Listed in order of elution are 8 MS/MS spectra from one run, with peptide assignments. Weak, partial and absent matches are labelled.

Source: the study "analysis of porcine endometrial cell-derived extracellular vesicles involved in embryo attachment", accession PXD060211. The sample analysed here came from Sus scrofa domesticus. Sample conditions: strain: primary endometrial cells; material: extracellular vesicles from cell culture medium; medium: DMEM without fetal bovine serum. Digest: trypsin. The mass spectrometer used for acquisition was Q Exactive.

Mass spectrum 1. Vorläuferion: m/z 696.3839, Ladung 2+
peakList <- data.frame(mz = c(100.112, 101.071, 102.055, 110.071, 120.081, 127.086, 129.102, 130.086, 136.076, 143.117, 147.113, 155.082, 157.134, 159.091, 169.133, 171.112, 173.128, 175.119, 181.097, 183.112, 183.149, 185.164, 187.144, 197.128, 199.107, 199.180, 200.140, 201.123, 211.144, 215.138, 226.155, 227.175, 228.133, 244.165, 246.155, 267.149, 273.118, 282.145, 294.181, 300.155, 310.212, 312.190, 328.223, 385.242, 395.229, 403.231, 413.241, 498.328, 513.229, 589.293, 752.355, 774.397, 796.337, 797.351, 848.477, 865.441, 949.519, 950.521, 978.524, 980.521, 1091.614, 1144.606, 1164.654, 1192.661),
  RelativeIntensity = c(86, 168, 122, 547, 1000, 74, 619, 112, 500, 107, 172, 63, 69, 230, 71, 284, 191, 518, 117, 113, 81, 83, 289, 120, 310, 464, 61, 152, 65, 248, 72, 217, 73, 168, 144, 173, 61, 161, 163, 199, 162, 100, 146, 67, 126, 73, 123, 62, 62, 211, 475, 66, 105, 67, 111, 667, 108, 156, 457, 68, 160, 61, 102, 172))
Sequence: TPTLILYGELDR at M+1
Conf.: very high
Modifications: none; Molecular formula: C63H103N15O20; Protein: Abhydrolase domain containing 14A (ABHD14A, A0A8D0JBM3); Location: 217-228
What each peak is:
  865.441 y(7)+
  175.119 y(1)+
  136.076 imm(Y)
  752.355 y(6)+
  978.524 y(8)+
  199.107 b(2)+
  171.112 a(2)+
  589.293 y(5)+
  300.155 b(3)+
  1192.661 y(10)+
  294.181 internal-PTL-H2O
  310.212 internal-TLI-H2O
  282.145 b(3)-H2O+
  1091.614 y(9)+
  328.223 internal-TLI
  395.229 b(4)-H2O+
  413.241 b(4)+
  102.055 imm(E)
  181.097 b(2)-H2O+
  312.190 internal-PTL
  403.231 y(3)+
  385.242 a(4)+
  273.118 y(2)-NH3+

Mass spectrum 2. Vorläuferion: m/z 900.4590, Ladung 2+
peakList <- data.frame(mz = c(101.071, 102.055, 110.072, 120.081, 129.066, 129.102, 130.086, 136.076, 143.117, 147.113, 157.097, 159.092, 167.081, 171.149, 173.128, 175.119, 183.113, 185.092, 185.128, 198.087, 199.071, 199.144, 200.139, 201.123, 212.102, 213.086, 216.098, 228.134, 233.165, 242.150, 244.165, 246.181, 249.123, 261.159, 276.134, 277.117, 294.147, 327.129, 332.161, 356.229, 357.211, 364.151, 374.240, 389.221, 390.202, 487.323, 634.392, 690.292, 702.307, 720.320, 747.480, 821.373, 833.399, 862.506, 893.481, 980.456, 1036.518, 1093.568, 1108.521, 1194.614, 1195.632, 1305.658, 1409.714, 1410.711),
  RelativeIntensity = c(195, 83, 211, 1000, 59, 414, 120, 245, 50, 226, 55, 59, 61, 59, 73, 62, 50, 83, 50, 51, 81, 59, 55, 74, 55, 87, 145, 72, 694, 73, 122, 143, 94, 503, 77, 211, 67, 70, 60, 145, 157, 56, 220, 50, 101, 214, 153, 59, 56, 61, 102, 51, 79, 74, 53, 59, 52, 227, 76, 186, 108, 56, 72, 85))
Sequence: IFESQTGC[+71.0371]DLFIQVK at M+1
Conf.: high
What each peak is:
  120.081 imm(F)
  233.165 a(2)+
  261.159 b(2)+
  129.102 y(1)-H2O+
  1093.568 y(9)+
  147.113 y(1)+
  374.240 y(3)+
  487.323 y(4)+
  277.117 internal-FE
  101.071 imm(Q)
  1194.614 y(10)+
  357.211 y(3)-NH3+
  634.392 y(5)+
  216.098 internal-SQ
  356.229 y(3)-H2O+
  246.181 y(2)+
  130.086 y(1)-NH3+
  747.480 y(6)+
  390.202 b(3)+
  249.123 internal-FE-CO
  1410.711 y(12)+ iso1
  102.055 imm(E)
  862.506 y(7)+
  242.150 internal-IQ
  228.134 internal-QV
  1409.714 y(12)+
  364.151 internal-FES
  1305.658 y(11)-NH3+
  200.139 internal-QV-CO
  198.087 internal-SQ-H2O
  389.221 internal-FIQ

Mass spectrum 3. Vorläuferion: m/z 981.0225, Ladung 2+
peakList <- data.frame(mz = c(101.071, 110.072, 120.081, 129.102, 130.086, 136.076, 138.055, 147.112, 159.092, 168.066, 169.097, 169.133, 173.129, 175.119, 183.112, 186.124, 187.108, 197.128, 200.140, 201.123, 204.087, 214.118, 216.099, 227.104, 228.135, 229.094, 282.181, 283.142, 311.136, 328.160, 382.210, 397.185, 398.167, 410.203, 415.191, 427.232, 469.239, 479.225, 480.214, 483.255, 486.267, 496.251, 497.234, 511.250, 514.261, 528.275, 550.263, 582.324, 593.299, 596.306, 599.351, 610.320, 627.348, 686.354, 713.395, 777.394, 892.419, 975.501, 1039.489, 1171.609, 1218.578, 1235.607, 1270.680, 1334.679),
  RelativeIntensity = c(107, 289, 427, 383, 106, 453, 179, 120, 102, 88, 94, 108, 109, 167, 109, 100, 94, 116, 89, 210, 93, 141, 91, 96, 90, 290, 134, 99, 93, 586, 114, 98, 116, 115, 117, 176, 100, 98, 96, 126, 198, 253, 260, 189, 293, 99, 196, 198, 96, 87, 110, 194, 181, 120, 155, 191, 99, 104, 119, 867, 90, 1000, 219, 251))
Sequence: ISVNNVVPVFDNLM[Oxidation]QQK
Conf.: high
Modifications: oxidation on M14; Molecular formula: C86H141N23O27S
What each peak is:
  1235.607 y(10)+
  1171.609 y(10)-CH4SO+
  328.160 internal-VNN
  120.081 imm(F)
  129.102 y(1)-H2O+
  1334.679 y(11)+
  1270.680 y(11)-CH4SO+
  201.123 b(2)+
  486.267 y(4)-CH4SO+
  550.263 y(4)+
  610.320 b(6)-NH3+
  777.394 y(6)+
  511.250 b(5)-NH3+
  627.348 b(6)+
  427.232 internal-VNNV
  713.395 y(6)-CH4SO+
  282.181 b(3)-H2O+
  686.354 internal-PVFDNL
  147.112 y(1)+
  1039.489 y(8)+
  415.191 internal-SVNN
  599.351 a(6)+
  183.112 b(2)-H2O+
  173.129 a(2)+
  101.071 imm(Q)
  130.086 y(1)-NH3+
  528.275 b(5)+
  892.419 y(7)+
  1218.578 y(10)-NH3+

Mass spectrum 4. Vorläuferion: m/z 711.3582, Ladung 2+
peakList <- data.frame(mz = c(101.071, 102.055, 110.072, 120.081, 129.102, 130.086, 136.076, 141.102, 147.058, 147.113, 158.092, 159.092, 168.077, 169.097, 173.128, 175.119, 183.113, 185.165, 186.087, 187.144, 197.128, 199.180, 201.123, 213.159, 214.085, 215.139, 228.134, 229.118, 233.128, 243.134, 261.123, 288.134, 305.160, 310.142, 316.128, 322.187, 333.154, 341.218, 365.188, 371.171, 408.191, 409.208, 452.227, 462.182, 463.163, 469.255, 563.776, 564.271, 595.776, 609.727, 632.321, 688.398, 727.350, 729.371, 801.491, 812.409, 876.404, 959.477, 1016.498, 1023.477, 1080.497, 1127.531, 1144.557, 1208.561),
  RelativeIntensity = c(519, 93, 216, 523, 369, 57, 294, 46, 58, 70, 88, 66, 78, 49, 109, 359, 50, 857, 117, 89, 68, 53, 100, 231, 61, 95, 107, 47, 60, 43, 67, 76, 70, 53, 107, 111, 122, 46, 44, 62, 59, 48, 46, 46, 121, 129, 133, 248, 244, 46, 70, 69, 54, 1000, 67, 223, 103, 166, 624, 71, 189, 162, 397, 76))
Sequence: LVQGFM[Oxidation]PYFFR at M+1
Conf.: very high
Modifications: oxidation on M6; Molecular formula: C70H97N15O15S
What each peak is:
  729.371 y(5)+
  185.165 a(2)+
  1016.498 y(8)-CH4SO+
  120.081 imm(F)
  101.071 imm(Q)
  1144.557 y(9)-CH4SO+
  175.119 y(1)+
  136.076 imm(Y)
  213.159 b(2)+
  812.409 y(6)-CH4SO+
  1080.497 y(8)+
  959.477 y(7)-CH4SO+
  469.255 y(3)+
  333.154 internal-QGF
  186.087 internal-QG
  322.187 y(2)+
  228.134 internal-VQ
  876.404 y(6)+
  158.092 y(1)-NH3+
  1208.561 y(9)+
  1023.477 y(7)+
  632.321 y(4)+
  305.160 y(2)-NH3+
  261.123 internal-PY
  233.128 internal-PY-CO
  408.191 internal-PYF
  341.218 b(3)+
  452.227 y(3)-NH3+
  365.188 y(5)++

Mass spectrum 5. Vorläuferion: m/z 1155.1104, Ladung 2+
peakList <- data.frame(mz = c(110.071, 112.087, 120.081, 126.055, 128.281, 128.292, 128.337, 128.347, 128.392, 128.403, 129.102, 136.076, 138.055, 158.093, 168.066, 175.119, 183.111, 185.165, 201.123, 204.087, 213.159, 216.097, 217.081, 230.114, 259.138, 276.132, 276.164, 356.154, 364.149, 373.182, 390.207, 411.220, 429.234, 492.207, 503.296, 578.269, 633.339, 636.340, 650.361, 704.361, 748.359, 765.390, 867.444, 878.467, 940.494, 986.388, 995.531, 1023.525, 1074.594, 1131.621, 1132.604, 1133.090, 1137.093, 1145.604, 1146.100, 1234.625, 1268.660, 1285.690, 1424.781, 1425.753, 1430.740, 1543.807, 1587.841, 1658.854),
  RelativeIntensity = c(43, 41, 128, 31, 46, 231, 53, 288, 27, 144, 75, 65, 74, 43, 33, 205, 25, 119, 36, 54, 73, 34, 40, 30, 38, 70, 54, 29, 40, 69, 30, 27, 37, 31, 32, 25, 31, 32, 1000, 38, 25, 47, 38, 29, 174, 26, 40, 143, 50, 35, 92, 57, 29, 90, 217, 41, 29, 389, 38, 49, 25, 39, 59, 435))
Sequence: VISEFQYRPGGPVIDFLNTR at M+1
Conf.: very high
Modifications: none; Molecular formula: C106H162N28O30
What each peak is:
  650.361 y(5)+
  1658.854 b(15)+
  1285.690 y(12)+
  1146.100 p-NH3++
  175.119 y(1)+
  940.494 y(16)++
  1023.525 b(8)+
  120.081 imm(F)
  185.165 a(2)+
  1145.604 p-H2O++
  213.159 b(2)+
  276.132 internal-FQ
  373.182 y(3)-NH3+
  136.076 imm(Y)
  1587.841 y(14)-NH3+
  276.164 y(2)+
  1074.594 y(9)+
  765.390 y(6)+
  158.093 y(1)-NH3+
  1234.625 b(11)+
  112.087 imm(R-NH3)
  364.149 internal-SEF
  217.081 internal-SE
  995.531 a(8)+
  704.361 b(6)+
  259.138 y(2)-NH3+
  429.234 b(4)+
  201.123 internal-IS
  1131.621 y(10)+
  216.097 internal-NT
  503.296 y(4)+
  492.207 internal-SEFQ
  633.339 y(5)-NH3+
  390.207 y(3)+
  878.467 y(7)+
  1268.660 y(12)-NH3+
  411.220 b(4)-H2O+
  748.359 y(6)-NH3+
  183.111 internal-IS-H2O
  1430.740 b(13)+

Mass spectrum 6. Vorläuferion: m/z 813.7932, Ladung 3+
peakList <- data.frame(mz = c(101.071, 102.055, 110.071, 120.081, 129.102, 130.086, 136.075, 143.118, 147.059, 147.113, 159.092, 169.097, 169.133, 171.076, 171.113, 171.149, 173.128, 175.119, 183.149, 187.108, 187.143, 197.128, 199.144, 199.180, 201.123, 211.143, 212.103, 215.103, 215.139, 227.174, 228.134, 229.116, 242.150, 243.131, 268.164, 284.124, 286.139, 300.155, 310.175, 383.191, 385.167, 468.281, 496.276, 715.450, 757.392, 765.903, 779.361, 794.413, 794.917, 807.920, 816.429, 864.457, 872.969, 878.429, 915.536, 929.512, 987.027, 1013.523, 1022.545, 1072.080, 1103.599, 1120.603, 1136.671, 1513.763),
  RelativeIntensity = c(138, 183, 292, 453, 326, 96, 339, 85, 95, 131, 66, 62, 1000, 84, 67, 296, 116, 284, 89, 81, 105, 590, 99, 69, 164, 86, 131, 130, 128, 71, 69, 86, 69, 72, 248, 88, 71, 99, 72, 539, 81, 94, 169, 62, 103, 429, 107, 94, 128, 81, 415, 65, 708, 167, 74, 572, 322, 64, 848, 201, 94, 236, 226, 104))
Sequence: VVPVADIITPNQFEAELLTGRR at M+1
Conf.: high
Modifications: none; Molecular formula: C109H180N30O33
What each peak is:
  169.133 internal-VP-CO
  1022.545 y(18)++
  872.969 y(15)++
  197.128 internal-VP
  929.512 y(16)++
  383.191 internal-PVAD
  120.081 imm(F)
  765.903 y(13)++
  816.429 y(14)++
  987.027 y(17)++
  171.149 a(2)+
  175.119 y(1)+
  268.164 internal-PVA
  1120.603 y(20)++
  1072.080 y(19)++
  102.055 imm(E)
  496.276 internal-PVADI
  201.123 internal-DI-CO
  101.071 imm(Q)
  212.103 internal-PN
  215.139 internal-IT
  187.143 internal-IT-CO
  1513.763 y(13)-NH3+
  757.392 y(13)-NH3++
  300.155 internal-ADI
  199.144 b(2)+
  229.116 internal-DI
  143.118 internal-VA-CO
  807.920 y(14)-NH3++
  915.536 y(8)+
  243.131 internal-EL
  286.139 internal-VAD
  227.174 internal-II
  199.180 internal-II-CO
  171.113 internal-VA
  864.457 y(15)-NH3++
  715.450 y(6)+

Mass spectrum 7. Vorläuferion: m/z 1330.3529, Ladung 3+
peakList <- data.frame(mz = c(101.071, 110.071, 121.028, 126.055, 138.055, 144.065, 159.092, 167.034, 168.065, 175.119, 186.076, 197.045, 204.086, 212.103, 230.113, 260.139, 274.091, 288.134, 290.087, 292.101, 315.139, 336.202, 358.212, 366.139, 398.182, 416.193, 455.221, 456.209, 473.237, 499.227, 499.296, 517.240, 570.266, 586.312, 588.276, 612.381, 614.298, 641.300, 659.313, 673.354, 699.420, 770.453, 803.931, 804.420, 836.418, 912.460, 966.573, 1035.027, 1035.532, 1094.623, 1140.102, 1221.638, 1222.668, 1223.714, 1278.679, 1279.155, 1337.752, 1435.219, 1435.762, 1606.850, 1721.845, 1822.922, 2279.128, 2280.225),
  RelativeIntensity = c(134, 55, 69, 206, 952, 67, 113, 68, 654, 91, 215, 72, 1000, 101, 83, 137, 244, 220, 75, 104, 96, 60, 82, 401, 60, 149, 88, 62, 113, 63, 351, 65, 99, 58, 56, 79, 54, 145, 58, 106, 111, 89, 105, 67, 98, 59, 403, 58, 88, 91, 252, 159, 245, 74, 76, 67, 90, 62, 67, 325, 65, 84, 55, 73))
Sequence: TWQTAATSLSASN[Deamidated]LIYPIFVTDGPDDKQPVASLPGVAR at M+1
Conf.: moderate
Close rivals: TWQTAATSLSASNLIYPIFVTDGPDDKQPVASLPGVAR at M+2 [very low]
What each peak is, assuming the first:
  966.573 y(10)+
  499.296 y(5)+
  1606.850 y(16)+
  1140.102 y(22)++
  288.134 b(2)+
  1221.638 y(23)++
  416.193 b(3)+
  641.300 b(6)-H2O+
  260.139 a(2)+
  101.071 imm(Q)
  159.092 imm(W)
  699.420 y(7)+
  673.354 internal-PIFVTD
  803.931 y(16)++
  570.266 b(5)-H2O+
  175.119 y(1)+
  1094.623 y(11)+
  1337.752 y(13)+
  770.453 y(8)+
  1035.532 y(20)++ iso1
  1822.922 y(18)+
  358.212 internal-PIF
  612.381 y(6)+
  1435.762 y(27)++
  517.240 b(4)+
  499.227 b(4)-H2O+
  456.209 internal-PDDK
  398.182 b(3)-H2O+
  1035.027 y(20)++
  659.313 b(6)+
  588.276 b(5)+

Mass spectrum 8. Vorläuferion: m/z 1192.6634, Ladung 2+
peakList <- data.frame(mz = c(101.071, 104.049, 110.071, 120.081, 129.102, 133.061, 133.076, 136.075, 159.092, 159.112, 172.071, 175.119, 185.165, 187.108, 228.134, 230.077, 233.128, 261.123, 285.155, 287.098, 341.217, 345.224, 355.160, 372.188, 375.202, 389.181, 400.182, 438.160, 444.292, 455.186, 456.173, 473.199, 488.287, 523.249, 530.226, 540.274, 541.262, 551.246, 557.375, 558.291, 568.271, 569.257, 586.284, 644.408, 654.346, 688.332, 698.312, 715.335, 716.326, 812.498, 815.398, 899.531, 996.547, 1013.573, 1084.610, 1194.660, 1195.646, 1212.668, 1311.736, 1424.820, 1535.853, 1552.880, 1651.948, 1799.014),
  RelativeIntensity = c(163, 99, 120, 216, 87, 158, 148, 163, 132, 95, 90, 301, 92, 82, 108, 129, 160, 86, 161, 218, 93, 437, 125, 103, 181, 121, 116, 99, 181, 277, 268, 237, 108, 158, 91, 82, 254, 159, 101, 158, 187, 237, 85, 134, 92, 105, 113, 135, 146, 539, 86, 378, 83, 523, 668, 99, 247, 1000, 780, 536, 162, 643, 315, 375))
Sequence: SVDNGIFVQLVQANSPASLVGLR
Conf.: high
Modifications: none; Molecular formula: C105H174N30O33; Protein: Syndecan binding protein (SDCBP, A0A8D1PT18); Location: 194-216
What each peak is:
  1212.668 y(12)+
  1311.736 y(13)+
  1084.610 y(11)+
  1552.880 y(15)+
  812.498 y(8)+
  1424.820 y(14)+
  1013.573 y(10)+
  345.224 y(3)+
  899.531 y(9)+
  1799.014 y(17)+
  1651.948 y(16)+
  175.119 y(1)+
  455.186 b(5)-H2O+
  456.173 b(5)-NH3+
  1195.646 y(12)-NH3+
  569.257 b(6)-NH3+
  473.199 b(5)+
  287.098 internal-DNG
  120.081 imm(F)
  568.271 b(6)-H2O+
  375.202 internal-FVQ
  444.292 y(4)+
  101.071 imm(Q)
  1535.853 y(15)-NH3+
  285.155 internal-NGI
  558.291 a(6)+
  716.326 b(7)-NH3+
  715.335 b(7)-H2O+
  644.408 y(6)+
  230.077 internal-DN
  400.182 internal-DNGI
  488.287 internal-IFVQ
  228.134 internal-VQ
  557.375 y(5)+
  1194.660 y(12)-H2O+
  159.112 a(2)+
  341.217 internal-VQL
  172.071 internal-NG
  815.398 b(8)-NH3+
  586.284 b(6)+
  996.547 y(10)-NH3+
  187.108 b(2)+